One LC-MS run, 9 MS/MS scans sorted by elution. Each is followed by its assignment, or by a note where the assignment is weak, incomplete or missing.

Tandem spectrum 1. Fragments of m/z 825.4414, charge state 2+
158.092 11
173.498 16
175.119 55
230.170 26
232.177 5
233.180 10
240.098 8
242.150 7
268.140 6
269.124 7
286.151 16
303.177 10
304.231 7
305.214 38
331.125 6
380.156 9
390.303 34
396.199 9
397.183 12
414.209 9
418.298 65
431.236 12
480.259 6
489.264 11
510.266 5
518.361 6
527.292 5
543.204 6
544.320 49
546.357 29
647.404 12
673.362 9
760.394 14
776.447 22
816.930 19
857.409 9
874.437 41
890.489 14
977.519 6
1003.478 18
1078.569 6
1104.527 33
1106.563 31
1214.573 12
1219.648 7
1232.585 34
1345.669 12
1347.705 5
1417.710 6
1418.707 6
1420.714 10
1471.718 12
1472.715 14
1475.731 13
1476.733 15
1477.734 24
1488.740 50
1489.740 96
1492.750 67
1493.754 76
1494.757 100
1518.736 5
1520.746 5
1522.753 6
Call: (tmtpro)-LQTENSELQQR
Assignment confidence: 99%
Chemical formula: C62[13C]7H117N19[15N]2O25
Calculated mass: 1648.8705 Da
Bond coverage: 10 of 10
Organism: Rattus norvegicus
Ions assigned: 175.119 -> y1+; 303.177 -> y2+; 431.236 -> y3+; 544.320 -> y4+; 673.362 -> y5+; 760.394 -> y6+; 874.437 -> y7+; 1003.478 -> y8+; 1104.527 -> y9+; 1232.585 -> y10+; 418.298 -> b1+; 546.357 -> b2+; 647.404 -> b3+; 776.447 -> b4+; 890.489 -> b5+; 977.519 -> b6+; 1106.563 -> b7+; 1219.648 -> b8+; 1347.705 -> b9+; 158.092 -> y1-NH3+; 286.151 -> y2-NH3+; 414.209 -> y3-NH3+; 527.292 -> y4-NH3+; 857.409 -> y7-NH3+; 1214.573 -> y10-H2O+; 390.303 -> a1+; 518.361 -> a2+; 1078.569 -> a7+; 816.930 -> precursor-NH3++; 242.150 -> int. LQ; 331.125 -> int. ENS; 305.214 -> cleaved tag

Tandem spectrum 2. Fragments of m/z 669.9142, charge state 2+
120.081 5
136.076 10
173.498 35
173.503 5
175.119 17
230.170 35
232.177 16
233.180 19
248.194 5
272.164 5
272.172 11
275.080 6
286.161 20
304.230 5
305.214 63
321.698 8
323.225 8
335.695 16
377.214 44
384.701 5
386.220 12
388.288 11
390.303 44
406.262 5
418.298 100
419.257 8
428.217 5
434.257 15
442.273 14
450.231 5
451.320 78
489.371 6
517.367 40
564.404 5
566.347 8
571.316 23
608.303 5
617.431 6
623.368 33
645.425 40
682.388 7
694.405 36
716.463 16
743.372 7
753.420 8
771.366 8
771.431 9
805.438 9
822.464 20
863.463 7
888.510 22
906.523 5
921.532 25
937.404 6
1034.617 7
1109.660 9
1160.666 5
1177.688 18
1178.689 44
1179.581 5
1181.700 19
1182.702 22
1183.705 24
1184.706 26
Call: (tmtpro)-IVQAGDK(tmtpro)
Assignment confidence: 80%
Other contenders: (tmtpro)-LVQAGDK(tmtpro) (confidence 15%)
I/L variants: identical fragment masses.
Ions assigned (top candidate): 451.320 -> y1+; 566.347 -> y2+; 623.368 -> y3+; 694.405 -> y4+; 822.464 -> y5+; 921.532 -> y6+; 418.298 -> b1+; 517.367 -> b2+; 645.425 -> b3+; 716.463 -> b4+; 888.510 -> b6+; 805.438 -> y5-NH3+; 390.303 -> a1+; 489.371 -> a2+; 617.431 -> a3+; 305.214 -> cleaved tag

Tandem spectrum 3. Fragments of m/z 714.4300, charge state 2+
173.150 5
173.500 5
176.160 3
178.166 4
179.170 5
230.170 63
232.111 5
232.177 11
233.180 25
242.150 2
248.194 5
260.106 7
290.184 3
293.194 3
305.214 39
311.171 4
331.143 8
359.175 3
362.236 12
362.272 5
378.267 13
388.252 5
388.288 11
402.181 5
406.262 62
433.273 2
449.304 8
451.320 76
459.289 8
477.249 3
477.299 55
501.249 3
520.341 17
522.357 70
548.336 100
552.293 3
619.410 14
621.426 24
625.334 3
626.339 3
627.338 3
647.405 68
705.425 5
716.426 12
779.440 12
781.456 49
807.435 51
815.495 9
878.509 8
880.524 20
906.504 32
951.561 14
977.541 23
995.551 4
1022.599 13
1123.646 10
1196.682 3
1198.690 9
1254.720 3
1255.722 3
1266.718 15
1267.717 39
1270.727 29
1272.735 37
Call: (tmtpro)-TAAVC(cam)VAK(tmtpro)
Assignment confidence: 99%
Chemical formula: C50[13C]14H112N12[15N]4O17S
Calculated mass: 1426.8463 Da
Bond coverage: 7 of 7
Ions assigned: 451.320 -> y1+; 522.357 -> y2+; 621.426 -> y3+; 781.456 -> y4+; 880.524 -> y5+; 951.561 -> y6+; 1022.599 -> y7+; 406.262 -> b1+; 477.299 -> b2+; 548.336 -> b3+; 647.405 -> b4+; 807.435 -> b5+; 906.504 -> b6+; 977.541 -> b7+; 459.289 -> b2-H2O+; 378.267 -> a1+; 449.304 -> a2+; 520.341 -> a3+; 619.410 -> a4+; 779.440 -> a5+; 878.509 -> a6+; 705.425 -> precursor-H2O++; 232.111 -> int. VC(cam)-CO; 242.150 -> int. AAV; 260.106 -> int. VC(cam); 331.143 -> int. AVC(cam); 359.175 -> int. VC(cam)V; 402.181 -> int. AAVC(cam); 305.214 -> cleaved tag

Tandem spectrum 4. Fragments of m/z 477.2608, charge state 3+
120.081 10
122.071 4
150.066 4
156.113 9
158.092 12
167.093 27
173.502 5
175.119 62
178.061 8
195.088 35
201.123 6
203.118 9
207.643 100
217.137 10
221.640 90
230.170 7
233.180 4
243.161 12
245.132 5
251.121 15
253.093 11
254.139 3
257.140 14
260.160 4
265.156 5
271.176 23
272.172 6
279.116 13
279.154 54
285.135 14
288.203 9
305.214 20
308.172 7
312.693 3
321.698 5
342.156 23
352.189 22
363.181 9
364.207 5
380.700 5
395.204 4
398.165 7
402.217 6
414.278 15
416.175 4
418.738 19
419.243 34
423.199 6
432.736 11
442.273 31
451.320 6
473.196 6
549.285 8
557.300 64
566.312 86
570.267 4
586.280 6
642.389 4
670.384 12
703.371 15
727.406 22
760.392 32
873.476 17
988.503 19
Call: (tmtpro)-HDLGHFMLR
Assignment confidence: 99%
Chemical formula: C58[13C]7H101N17[15N]2O15S
Calculated mass: 1428.7621 Da
Bond coverage: 8 of 8
Ions assigned: 175.119 -> y1+; 288.203 -> y2+; 419.243 -> y3+; 566.312 -> y4+; 703.371 -> y5+; 352.189 -> y5++; 760.392 -> y6+; 380.700 -> y6++; 873.476 -> y7+; 988.503 -> y8+; 442.273 -> b1+; 221.640 -> b1++; 557.300 -> b2+; 279.154 -> b2++; 670.384 -> b3+; 727.406 -> b4+; 364.207 -> b4++; 432.736 -> b5++; 158.092 -> y1-NH3+; 271.176 -> y2-NH3+; 402.217 -> y3-NH3+; 549.285 -> y4-NH3+; 414.278 -> a1+; 642.389 -> a3+; 167.093 -> int. GH-CO; 195.088 -> int. GH; 217.137 -> int. ML-CO; 245.132 -> int. ML; 251.121 -> int. FM-CO; 257.140 -> int. HF-CO; 279.116 -> int. FM; 285.135 -> int. HF; 308.172 -> int. LGH; 342.156 -> int. GHF; 416.175 -> int. HFM; 423.199 -> int. DLGH; 473.196 -> int. GHFM; 120.081 -> immonium F; 305.214 -> cleaved tag

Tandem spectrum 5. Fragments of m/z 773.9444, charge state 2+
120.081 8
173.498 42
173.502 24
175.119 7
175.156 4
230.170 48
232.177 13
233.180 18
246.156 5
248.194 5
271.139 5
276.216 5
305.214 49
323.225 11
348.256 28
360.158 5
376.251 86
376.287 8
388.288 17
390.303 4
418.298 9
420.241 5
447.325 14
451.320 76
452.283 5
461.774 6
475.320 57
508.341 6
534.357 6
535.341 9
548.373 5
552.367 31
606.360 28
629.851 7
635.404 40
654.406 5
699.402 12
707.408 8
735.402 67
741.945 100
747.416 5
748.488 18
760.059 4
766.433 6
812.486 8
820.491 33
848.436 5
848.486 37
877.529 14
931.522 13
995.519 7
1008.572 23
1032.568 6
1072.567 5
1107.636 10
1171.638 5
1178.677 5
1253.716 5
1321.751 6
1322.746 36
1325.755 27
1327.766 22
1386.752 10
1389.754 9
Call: (tmtpro)-AVMEIM(ox)TK(tmtpro)
Assignment confidence: 99%
Chemical formula: C55[13C]14H121N11[15N]4O19S2
Calculated mass: 1545.8756 Da
Bond coverage: 7 of 7
Organism: Rattus norvegicus
Ions assigned: 451.320 -> y1+; 552.367 -> y2+; 699.402 -> y3+; 812.486 -> y4+; 1072.567 -> y6+; 1171.638 -> y7+; 376.251 -> b1+; 475.320 -> b2+; 606.360 -> b3+; 735.402 -> b4+; 848.486 -> b5+; 995.519 -> b6+; 534.357 -> y2-H2O+; 535.341 -> y2-NH3+; 635.404 -> y3-CH4SO+; 748.488 -> y4-CH4SO+; 877.529 -> y5-CH4SO+; 1008.572 -> y6-CH4SO+; 1107.636 -> y7-CH4SO+; 931.522 -> b6-CH4SO+; 1032.568 -> b7-CH4SO+; 348.256 -> a1+; 447.325 -> a2+; 707.408 -> a4+; 820.491 -> a5+; 741.945 -> precursor-CH4SO++; 360.158 -> int. VME; 305.214 -> cleaved tag

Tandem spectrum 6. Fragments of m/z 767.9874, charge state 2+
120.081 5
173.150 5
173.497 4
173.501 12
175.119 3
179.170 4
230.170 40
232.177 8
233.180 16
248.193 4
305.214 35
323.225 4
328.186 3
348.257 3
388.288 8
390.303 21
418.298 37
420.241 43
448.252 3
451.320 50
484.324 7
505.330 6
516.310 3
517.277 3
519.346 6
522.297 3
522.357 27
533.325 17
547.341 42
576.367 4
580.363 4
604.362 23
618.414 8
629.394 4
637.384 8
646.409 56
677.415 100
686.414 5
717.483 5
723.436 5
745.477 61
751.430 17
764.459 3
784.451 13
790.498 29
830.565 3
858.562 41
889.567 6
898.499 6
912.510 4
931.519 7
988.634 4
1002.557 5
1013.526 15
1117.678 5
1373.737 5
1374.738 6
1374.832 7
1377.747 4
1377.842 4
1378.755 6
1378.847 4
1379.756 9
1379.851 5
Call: (tmtpro)-IEVVLPEK(tmtpro)
Assignment confidence: 99%
Chemical formula: C59[13C]14H125N11[15N]4O19
Calculated mass: 1533.9627 Da
Bond coverage: 7 of 7
Ions assigned: 451.320 -> y1+; 580.363 -> y2+; 677.415 -> y3+; 790.498 -> y4+; 889.567 -> y5+; 988.634 -> y6+; 1117.678 -> y7+; 418.298 -> b1+; 547.341 -> b2+; 646.409 -> b3+; 745.477 -> b4+; 858.562 -> b5+; 390.303 -> a1+; 519.346 -> a2+; 618.414 -> a3+; 717.483 -> a4+; 830.565 -> a5+; 328.186 -> int. EVV; 305.214 -> cleaved tag

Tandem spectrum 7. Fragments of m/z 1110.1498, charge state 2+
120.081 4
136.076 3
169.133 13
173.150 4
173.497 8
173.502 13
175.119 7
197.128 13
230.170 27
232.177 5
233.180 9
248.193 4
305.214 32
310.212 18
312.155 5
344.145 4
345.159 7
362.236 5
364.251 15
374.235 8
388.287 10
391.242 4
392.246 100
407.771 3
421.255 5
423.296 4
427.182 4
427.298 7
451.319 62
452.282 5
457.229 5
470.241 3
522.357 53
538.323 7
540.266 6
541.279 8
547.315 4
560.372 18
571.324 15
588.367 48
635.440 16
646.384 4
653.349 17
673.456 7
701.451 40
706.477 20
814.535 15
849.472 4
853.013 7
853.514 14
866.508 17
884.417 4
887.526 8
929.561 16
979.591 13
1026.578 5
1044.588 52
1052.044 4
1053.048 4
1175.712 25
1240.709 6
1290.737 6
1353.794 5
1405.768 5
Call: (tmtpro)-SPVLLDDPVLC(cam)AIAK(tmtpro)
Assignment confidence: 99%
Chemical formula: C88[13C]14H173N19[15N]4O28S
Calculated mass: 2218.2892 Da
Bond coverage: 12 of 14
Organism: Rattus norvegicus
Ions assigned: 451.319 -> y1+; 522.357 -> y2+; 635.440 -> y3+; 706.477 -> y4+; 866.508 -> y5+; 979.591 -> y6+; 1175.712 -> y8+; 1290.737 -> y9+; 1405.768 -> y10+; 392.246 -> b1+; 588.367 -> b3+; 701.451 -> b4+; 814.535 -> b5+; 929.561 -> b6+; 1044.588 -> b7+; 1240.709 -> b9+; 1353.794 -> b10+; 1026.578 -> b7-H2O+; 364.251 -> a1+; 560.372 -> a3+; 673.456 -> a4+; 169.133 -> int. PV-CO; 197.128 -> int. PV; 310.212 -> int. PVL; 312.155 -> int. DPV; 344.145 -> int. LDD; 345.159 -> int. LC(cam)A; 423.296 -> int. PVLL; 427.182 -> int. DDPV; 457.229 -> int. LLDD; 470.241 -> int. PVLC(cam); 538.323 -> int. PVLLD; 541.279 -> int. PVLC(cam)A; 653.349 -> int. PVLLDD; 305.214 -> cleaved tag

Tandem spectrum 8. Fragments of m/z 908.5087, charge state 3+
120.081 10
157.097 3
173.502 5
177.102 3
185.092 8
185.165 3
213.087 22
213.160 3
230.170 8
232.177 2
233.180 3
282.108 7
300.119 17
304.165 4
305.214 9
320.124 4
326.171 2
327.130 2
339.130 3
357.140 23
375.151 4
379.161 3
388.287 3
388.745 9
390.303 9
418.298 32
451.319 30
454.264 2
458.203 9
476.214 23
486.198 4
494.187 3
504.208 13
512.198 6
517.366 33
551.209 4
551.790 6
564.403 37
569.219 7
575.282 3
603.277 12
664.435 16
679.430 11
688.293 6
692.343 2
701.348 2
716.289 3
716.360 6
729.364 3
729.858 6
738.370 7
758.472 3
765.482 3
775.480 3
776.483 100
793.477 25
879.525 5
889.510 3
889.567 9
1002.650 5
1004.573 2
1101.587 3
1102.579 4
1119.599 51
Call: (tmtpro)-IVFENPDPSDGFVLIPDLK(tmtpro)
Assignment confidence: 99%
Chemical formula: C115[13C]14H201N23[15N]4O36
Calculated mass: 2722.5079 Da
Bond coverage: 12 of 18
Ions assigned: 451.319 -> y1+; 564.403 -> y2+; 679.430 -> y3+; 776.483 -> y4+; 388.745 -> y4++; 889.567 -> y5+; 1002.650 -> y6+; 418.298 -> b1+; 517.366 -> b2+; 664.435 -> b3+; 793.477 -> b4+; 1004.573 -> b6+; 1119.599 -> b7+; 758.472 -> y4-H2O+; 889.510 -> b5-H2O+; 1101.587 -> b7-H2O+; 1102.579 -> b7-NH3+; 390.303 -> a1+; 765.482 -> a4+; 157.097 -> int. PS-CO; 185.092 -> int. PS; 185.165 -> int. VL-CO; 213.087 -> int. PD; 213.160 -> int. VL; 282.108 -> int. DPS-H2O; 300.119 -> int. DPS; 304.165 -> int. GFV; 320.124 -> int. DGF; 326.171 -> int. IPD; 327.130 -> int. NPD; 357.140 -> int. PSDG; 504.208 -> int. PSDGF; 512.198 -> int. PDPSD; 569.219 -> int. PDPSDG; 603.277 -> int. PSDGFV; 120.081 -> immonium F; 305.214 -> cleaved tag

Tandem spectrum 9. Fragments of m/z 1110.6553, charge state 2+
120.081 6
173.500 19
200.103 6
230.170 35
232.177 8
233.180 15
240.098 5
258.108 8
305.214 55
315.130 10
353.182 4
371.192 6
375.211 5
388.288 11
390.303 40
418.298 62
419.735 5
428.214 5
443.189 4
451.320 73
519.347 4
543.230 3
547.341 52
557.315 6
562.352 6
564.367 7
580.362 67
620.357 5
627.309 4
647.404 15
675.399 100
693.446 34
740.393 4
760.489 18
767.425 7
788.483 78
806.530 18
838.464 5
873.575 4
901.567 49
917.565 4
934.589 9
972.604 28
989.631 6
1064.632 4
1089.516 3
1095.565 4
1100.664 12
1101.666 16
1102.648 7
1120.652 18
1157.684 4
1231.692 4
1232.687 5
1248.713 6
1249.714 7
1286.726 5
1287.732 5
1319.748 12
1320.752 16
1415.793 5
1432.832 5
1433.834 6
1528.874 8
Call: (tmtpro)-IEQIIAQGEQLIEK(tmtpro)
Assignment confidence: 99%
Chemical formula: C87[13C]14H172N20[15N]4O30
Calculated mass: 2219.3022 Da
Bond coverage: 13 of 13
Ions assigned: 451.320 -> y1+; 580.362 -> y2+; 693.446 -> y3+; 806.530 -> y4+; 934.589 -> y5+; 1120.652 -> y7+; 1248.713 -> y8+; 1319.748 -> y9+; 1432.832 -> y10+; 418.298 -> b1+; 547.341 -> b2+; 675.399 -> b3+; 788.483 -> b4+; 901.567 -> b5+; 972.604 -> b6+; 1100.664 -> b7+; 1157.684 -> b8+; 1286.726 -> b9+; 562.352 -> y2-H2O+; 917.565 -> y5-NH3+; 1102.648 -> y7-H2O+; 1231.692 -> y8-NH3+; 1415.793 -> y10-NH3+; 390.303 -> a1+; 519.347 -> a2+; 647.404 -> a3+; 760.489 -> a4+; 873.575 -> a5+; 200.103 -> int. AQ; 240.098 -> int. EQ-H2O; 258.108 -> int. EQ; 315.130 -> int. QGE; 353.182 -> int. EQI-H2O; 371.192 -> int. EQI; 428.214 -> int. GEQL; 443.189 -> int. QGEQ; 305.214 -> cleaved tag; 1101.666 -> b7+ isotope; 1232.687 -> y8-NH3+ isotope; 1249.714 -> y8+ isotope; 1287.732 -> b9+ isotope; 1320.752 -> y9+ isotope; 1433.834 -> y10+ isotope

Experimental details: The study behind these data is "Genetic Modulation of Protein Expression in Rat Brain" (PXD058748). The sample was obtained from Rattus norvegicus. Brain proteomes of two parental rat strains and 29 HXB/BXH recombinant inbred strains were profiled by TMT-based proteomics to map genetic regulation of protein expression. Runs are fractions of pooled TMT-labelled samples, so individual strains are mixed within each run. Experimental condition: material: whole brain. Digested with trypsin. For these measurements the instrument was Orbitrap Fusion and fragmentation was done by HCD.